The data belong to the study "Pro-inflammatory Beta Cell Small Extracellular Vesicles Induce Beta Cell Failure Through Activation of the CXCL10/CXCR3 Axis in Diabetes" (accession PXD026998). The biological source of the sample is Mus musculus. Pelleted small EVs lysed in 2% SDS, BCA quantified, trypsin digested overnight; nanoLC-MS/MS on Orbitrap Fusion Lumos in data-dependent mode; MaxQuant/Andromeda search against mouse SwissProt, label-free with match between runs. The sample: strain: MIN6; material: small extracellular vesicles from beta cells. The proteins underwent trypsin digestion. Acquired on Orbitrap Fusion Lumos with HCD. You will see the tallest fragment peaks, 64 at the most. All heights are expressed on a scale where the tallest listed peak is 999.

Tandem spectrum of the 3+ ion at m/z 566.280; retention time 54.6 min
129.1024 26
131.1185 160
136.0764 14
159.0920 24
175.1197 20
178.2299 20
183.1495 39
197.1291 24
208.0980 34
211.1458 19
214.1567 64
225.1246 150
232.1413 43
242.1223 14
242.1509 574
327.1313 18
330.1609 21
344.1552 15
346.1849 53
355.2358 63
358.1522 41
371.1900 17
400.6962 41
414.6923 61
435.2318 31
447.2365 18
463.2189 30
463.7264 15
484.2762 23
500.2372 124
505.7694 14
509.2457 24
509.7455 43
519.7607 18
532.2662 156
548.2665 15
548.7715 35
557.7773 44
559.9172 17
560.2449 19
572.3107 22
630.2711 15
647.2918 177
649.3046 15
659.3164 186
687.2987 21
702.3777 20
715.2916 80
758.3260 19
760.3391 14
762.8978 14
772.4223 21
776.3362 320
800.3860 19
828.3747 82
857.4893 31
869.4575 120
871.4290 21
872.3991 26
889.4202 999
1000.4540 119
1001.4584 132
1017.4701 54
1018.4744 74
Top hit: N[+0.9840]GGPNHHLPLPDNWK (prob. 98%)
PTMs: deamidation on N1
Molecular formula: C76H109N23O22
Theoretical neutral mass: 1695.8118 Da
Bond coverage: 7 of 14
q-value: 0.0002
Species: Mus musculus
Precursor neutral mass: 1695.818 Da
Order not shown by the fragments: N1-G2, G3-P4, N5-H7, P11-D12, N13-K15
Annotation: 447.2365 (y3 +NWK) | 659.3164 (y5 +PD) | 330.1609 (y5(2+)) | 869.4575 (y7 +PL) | 435.2318 (y7(2+)) | 762.8978 (y13(2+)) | 327.1313 (b4) | 715.2916 (b7 +NHH) | 358.1522 (b7(2+)) | 828.3747 (b8 +L) | 414.6923 (b8(2+)) | 463.2189 (b9(2+) +P) | 519.7607 (b10(2+) +L) | 129.1024 (y1-18) | 687.2987 (a7) | 800.3860 (a8) | 159.0920 (imm(W))